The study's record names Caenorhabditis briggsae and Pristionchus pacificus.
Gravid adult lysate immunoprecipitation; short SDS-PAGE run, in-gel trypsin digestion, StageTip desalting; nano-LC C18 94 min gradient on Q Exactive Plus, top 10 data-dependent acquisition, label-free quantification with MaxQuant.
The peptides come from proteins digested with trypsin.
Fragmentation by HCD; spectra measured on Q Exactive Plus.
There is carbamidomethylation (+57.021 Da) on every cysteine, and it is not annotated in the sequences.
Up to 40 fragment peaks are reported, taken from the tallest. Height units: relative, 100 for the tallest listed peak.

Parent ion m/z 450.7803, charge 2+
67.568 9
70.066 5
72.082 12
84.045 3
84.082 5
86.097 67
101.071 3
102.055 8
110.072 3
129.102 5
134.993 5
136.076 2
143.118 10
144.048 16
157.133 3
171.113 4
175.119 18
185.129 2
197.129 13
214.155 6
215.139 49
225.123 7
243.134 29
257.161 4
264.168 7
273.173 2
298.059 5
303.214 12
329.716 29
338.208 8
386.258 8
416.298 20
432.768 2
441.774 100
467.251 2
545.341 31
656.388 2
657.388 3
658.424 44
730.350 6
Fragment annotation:
ion	m/z
y1 +R	175.119
y2 +K	303.214
y3 +L	416.298
y4 +E	545.341
y4^2	273.173
y5 +L	658.424
y5^2	329.716
y6^2 +L	386.258
b2 +EL	243.134
y4-18^2	264.168
b2-18	225.123
b3-18	338.208
b4-18	467.251
a1	102.055
a2	215.139
prec-18^2	441.774
imm. E-18	84.045
imm. K-17	84.082
imm. L/I	86.097
Match: ELLELKR (0.95)
Error: +2.3 ppm
Cleavages seen: 6 of 6
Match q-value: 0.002
Precursor neutral mass: 899.546 Da